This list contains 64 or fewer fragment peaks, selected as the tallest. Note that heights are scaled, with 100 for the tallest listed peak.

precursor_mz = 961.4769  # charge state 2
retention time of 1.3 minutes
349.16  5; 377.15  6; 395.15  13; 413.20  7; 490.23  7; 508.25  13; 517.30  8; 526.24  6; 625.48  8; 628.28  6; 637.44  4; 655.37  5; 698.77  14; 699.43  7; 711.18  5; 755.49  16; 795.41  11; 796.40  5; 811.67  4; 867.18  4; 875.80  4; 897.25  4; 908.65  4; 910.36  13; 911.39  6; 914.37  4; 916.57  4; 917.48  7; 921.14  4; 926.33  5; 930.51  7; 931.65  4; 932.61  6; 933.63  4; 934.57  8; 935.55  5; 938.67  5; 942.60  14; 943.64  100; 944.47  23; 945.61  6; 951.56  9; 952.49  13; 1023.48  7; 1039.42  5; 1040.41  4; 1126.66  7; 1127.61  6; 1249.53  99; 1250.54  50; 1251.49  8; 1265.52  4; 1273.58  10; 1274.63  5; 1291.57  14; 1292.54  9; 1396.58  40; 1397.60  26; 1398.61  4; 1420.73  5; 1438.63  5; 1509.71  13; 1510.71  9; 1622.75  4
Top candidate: [Acetyl]-EQIIFPEIDYDKVDR
Estimated probability: 60%
Not ruled out: something unlisted - 40%
Neutral mass: 1920.939 Da
Ions assigned:
mz,ion
395.15,b3-18
413.20,b3
508.25,b4-18
517.30,y4
526.24,b4
625.48,y10(2+)
655.37,b5-18
698.77,y11(2+)
755.49,y12(2+)
795.41,y6
796.40,y6 M+1
910.36,y7
911.39,y7 M+1
952.49,prec-18(2+)
1023.48,y8
1249.53,y10
1250.54,y10 M+1
1273.58,b10-17
1274.63,b10-17 M+1
1396.58,y11
1397.60,y11 M+1
1509.71,y12
1510.71,y12 M+1
1622.75,y13

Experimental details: Digestion protease: trypsin. Source instrument: LTQ Orbitrap Velos. Fragment m/z values are accurate only to about 0.5.